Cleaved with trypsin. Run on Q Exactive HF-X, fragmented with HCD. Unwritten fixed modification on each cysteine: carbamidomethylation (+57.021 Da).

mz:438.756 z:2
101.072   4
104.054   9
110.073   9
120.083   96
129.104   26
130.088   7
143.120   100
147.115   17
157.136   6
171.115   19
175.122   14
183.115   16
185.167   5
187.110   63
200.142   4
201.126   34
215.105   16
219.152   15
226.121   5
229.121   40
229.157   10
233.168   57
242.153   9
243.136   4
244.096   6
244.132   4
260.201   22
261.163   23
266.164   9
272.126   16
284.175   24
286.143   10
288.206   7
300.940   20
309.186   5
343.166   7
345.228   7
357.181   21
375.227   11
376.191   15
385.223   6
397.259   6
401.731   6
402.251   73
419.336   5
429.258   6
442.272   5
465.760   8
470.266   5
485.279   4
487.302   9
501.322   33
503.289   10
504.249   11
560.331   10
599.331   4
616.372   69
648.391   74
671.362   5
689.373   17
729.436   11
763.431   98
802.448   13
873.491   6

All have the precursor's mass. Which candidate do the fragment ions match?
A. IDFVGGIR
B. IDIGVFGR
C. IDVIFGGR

IDFVGGIR, option A.

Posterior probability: 0.99
Identified fragments: 175.122: y(1), 288.206: y(2), 345.228: y(3), 402.251: y(4), 501.322: y(5), 648.391: y(6), 229.121: b(2), 376.191: b(3), 385.223: y(4)-NH3, 201.126: a(2), 120.083: imm F
Further peaks fit a co-eluting peptide: GLDVGAIEYIHK (3+), giving 147.115: y(1), 171.115: b(2), 284.175: y(2), 286.143: b(3), 397.259: y(3), 689.373: y(5), 873.491: y(7)